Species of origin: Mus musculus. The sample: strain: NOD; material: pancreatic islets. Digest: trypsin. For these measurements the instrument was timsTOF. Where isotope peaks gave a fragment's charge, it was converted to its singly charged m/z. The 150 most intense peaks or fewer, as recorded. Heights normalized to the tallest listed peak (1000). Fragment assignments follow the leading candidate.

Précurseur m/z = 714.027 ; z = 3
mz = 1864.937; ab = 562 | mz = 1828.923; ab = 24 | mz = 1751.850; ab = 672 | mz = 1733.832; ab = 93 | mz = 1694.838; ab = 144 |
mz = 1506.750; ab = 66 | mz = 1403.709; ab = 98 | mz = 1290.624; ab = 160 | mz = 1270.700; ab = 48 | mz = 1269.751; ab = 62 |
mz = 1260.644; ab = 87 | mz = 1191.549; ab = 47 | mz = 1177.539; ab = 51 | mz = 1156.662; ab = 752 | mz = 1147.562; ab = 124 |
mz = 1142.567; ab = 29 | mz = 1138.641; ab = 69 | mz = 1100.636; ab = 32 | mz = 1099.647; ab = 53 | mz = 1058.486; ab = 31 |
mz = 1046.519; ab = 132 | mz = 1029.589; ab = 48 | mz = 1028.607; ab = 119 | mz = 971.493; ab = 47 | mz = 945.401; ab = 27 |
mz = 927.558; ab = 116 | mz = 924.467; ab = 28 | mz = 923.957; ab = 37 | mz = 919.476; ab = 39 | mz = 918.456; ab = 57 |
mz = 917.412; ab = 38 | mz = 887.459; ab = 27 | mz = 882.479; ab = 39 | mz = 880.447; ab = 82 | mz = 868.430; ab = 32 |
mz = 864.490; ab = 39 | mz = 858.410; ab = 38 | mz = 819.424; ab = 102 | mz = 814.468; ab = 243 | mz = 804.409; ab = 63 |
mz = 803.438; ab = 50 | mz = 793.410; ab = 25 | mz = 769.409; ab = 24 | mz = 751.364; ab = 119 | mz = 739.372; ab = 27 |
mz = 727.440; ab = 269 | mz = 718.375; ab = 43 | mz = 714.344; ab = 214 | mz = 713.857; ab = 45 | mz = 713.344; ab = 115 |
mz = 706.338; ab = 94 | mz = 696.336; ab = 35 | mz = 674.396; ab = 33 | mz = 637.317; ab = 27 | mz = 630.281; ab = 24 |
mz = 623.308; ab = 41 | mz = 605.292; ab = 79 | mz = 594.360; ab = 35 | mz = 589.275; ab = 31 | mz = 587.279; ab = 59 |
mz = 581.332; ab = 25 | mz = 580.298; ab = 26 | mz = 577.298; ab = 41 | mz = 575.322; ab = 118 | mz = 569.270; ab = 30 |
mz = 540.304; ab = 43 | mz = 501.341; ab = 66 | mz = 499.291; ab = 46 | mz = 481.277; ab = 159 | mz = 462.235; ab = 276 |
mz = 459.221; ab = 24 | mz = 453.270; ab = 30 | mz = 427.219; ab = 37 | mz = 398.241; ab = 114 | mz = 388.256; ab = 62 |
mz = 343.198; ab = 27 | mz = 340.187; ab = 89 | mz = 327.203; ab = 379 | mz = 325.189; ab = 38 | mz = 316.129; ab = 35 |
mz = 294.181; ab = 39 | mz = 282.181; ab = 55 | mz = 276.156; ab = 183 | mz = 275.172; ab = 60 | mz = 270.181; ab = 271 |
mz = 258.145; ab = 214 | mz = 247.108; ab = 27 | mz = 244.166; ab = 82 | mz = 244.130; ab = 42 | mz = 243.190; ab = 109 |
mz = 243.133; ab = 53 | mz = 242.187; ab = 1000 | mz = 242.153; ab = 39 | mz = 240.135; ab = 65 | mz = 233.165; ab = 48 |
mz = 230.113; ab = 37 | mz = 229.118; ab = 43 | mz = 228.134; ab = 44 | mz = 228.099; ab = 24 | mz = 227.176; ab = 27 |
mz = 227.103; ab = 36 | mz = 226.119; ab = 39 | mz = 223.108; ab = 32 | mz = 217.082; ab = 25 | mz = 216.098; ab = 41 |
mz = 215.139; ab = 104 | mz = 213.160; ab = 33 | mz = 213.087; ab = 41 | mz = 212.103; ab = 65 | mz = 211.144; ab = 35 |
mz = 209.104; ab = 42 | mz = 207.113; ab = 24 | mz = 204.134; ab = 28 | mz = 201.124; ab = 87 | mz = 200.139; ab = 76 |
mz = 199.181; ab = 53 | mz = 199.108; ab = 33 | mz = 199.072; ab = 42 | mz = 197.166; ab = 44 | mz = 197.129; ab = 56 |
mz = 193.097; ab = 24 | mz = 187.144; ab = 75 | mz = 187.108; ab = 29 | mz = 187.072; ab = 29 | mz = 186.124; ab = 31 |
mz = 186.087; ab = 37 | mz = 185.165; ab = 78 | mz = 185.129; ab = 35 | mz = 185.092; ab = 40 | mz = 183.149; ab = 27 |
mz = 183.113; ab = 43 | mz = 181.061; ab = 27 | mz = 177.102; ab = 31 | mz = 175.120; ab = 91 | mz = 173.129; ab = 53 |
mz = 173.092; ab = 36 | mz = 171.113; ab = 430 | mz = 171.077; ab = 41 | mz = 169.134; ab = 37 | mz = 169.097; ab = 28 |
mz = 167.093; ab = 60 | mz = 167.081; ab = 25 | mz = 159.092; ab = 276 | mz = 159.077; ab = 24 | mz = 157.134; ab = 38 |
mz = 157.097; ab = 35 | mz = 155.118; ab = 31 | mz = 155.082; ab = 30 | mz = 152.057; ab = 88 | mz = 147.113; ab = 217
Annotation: {"147.113": "y1", "276.156": "y2", "462.235": "y3", "575.322": "y4", "674.396": "y5", "803.438": "y6", "918.456": "y7", "1046.519": "y8", "1147.562": "y9", "1260.644": "y10", "228.134": "b2", "398.241": "b4", "1864.937": "b16", "258.145": "y2-18", "223.108": "y3-17^2", "200.139": "a2", "270.181": "int VIG", "325.189": "int LTQ-18", "343.198": "int LTQ", "159.092": "immonium W"}
Proposed peptides:
1) [+57.0215]-AVIGSTYMLTQDEVLWEK: 0.60